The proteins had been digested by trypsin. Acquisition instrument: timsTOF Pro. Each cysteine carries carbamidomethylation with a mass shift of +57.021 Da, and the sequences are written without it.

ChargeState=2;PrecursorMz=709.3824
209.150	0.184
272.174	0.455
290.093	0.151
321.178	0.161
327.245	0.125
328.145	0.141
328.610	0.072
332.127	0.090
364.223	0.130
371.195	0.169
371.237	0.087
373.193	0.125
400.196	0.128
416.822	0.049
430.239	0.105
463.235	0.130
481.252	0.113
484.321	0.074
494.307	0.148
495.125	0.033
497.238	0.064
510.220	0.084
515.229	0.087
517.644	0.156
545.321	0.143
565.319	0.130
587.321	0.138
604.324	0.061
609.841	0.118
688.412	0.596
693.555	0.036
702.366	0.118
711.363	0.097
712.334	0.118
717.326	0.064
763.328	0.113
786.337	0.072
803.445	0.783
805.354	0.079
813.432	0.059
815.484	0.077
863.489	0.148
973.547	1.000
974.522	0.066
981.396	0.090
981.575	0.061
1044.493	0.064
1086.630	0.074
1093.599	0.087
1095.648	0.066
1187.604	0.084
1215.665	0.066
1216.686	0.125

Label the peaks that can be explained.
272.174	y2
332.127	b3
371.195	AELG internal
371.237	y3
484.321	y4
688.412	y6
712.334	b7-18
803.445	y7
973.547	y9
1086.630	y10
1215.665	y11

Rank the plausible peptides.
MAELGLDGFLVPR
ID confidence: confident

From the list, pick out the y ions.
y2, y3, y4, y6, y7, y9, y10 and y11.

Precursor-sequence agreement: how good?
We calculate m/z 709.3790, so the error is +4.7 ppm.